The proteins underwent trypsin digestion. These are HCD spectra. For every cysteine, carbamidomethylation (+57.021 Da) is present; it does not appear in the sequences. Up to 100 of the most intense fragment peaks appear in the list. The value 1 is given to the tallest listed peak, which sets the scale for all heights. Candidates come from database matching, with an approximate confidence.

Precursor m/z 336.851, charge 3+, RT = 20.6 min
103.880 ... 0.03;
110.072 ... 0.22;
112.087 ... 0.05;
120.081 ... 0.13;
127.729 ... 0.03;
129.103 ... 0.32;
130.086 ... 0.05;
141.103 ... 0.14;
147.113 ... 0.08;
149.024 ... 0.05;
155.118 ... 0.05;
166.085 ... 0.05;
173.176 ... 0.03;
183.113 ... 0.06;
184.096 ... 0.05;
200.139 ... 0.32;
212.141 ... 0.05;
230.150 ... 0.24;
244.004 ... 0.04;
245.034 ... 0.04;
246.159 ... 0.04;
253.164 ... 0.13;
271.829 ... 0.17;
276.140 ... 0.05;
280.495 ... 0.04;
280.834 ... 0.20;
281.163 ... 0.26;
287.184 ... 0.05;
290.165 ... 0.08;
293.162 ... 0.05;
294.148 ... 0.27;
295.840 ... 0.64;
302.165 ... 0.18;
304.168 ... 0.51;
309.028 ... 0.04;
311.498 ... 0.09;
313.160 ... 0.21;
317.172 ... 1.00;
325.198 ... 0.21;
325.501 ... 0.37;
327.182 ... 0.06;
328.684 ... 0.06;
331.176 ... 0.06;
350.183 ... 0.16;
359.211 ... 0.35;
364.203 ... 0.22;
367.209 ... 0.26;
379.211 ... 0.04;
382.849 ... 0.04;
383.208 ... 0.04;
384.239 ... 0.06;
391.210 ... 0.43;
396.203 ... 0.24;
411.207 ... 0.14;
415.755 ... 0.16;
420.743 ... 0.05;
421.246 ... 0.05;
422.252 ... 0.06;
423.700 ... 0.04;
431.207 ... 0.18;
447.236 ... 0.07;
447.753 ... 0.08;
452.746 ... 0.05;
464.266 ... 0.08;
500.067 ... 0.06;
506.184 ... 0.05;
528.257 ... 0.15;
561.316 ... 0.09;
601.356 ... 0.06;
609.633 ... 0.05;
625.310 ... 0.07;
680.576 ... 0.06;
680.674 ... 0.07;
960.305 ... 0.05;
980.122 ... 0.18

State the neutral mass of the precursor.
1007.531 Da, i.e. (m/z − 1.00728) × 3.

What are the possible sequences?
NIRPPHM(+15.99)K
Confidence: 0.99
Other candidates: none

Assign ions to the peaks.
y6²⁺ at 391.210, y6-CH4SO²⁺ at 359.211, a2 at 200.139, y1-H2O at 129.103, y2 at 294.148, b5-NH3²⁺ at 281.163, b3-NH3 at 367.209, y2-CH4SO at 230.150, imm H at 110.072, y5²⁺ at 313.160, y3 at 431.207, y7-CH4SO²⁺ at 415.755, y4 at 528.257, b5-NH3 at 561.316, y7²⁺ at 447.753, b4-NH3 at 464.266, y1 at 147.113, y5 at 625.310, precursor-NH3³⁺ at 331.176, b3 at 384.239, y1-NH3 at 130.086, imm R-NH3 at 112.087, y2-H2O at 276.140

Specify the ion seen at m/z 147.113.
m/z 147.113 is due to y1, that is, the last residue (K), charge 1+.

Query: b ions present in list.
b3.

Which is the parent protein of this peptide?
Cocaine esterase (CES2, O00748), residues 447 to 454.

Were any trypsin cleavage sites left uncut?
No.